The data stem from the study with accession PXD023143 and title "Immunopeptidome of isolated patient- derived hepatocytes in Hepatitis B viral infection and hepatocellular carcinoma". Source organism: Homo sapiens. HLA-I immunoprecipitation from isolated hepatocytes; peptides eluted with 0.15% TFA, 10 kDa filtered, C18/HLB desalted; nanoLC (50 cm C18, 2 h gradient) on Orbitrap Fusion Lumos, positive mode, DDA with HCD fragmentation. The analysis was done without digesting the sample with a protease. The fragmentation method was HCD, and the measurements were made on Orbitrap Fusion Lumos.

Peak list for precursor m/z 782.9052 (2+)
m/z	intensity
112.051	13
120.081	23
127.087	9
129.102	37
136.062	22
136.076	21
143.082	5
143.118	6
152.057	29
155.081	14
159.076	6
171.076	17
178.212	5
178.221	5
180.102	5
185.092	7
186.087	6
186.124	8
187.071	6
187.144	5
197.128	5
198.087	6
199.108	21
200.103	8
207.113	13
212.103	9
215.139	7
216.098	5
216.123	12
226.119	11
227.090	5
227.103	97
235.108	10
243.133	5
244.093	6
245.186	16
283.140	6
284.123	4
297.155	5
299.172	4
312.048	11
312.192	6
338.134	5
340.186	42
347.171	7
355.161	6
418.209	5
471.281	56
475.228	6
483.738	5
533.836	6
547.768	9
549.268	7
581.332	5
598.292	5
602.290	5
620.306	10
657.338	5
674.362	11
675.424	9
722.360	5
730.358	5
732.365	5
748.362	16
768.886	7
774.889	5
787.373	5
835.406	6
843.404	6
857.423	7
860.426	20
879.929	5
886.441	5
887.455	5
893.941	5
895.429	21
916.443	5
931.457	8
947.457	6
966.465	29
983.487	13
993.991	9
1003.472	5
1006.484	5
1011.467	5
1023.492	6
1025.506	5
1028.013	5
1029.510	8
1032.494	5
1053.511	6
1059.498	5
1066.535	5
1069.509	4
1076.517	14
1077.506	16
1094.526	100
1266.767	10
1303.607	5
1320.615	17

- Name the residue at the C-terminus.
  Leucine or isoleucine, L/I.

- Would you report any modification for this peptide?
  The answer is no.

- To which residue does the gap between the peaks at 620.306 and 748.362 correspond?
  That is a gap of 128.056, so it matches glutamine (Q) (residue mass 128.059).

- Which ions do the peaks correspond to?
  245.186 y2; 471.281 y4; 235.108 b2; 549.268 b5; 620.306 b6; 748.362 b7; 895.429 b8; 966.465 b9; 483.738 b9++; 1094.526 b10; 547.768 b10++; 1320.615 b12; 581.332 y5-H2O; 657.338 y12-NH3++; 602.290 b6-H2O; 730.358 b7-H2O; 475.228 b9-NH3++; 1076.517 b10-H2O; 1077.506 b10-NH3; 1303.607 b12-NH3; 207.113 a2; 1066.535 a10; 297.155 int AQP; 340.186 int PEI; 347.171 int AQF; 355.161 int QPE; 418.209 int AQFA; 120.081 immonium F; 136.076 immonium Y

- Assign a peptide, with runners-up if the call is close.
  * YAGEKAQFAQPEIL, probability 0.99

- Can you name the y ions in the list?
  y2 and y4.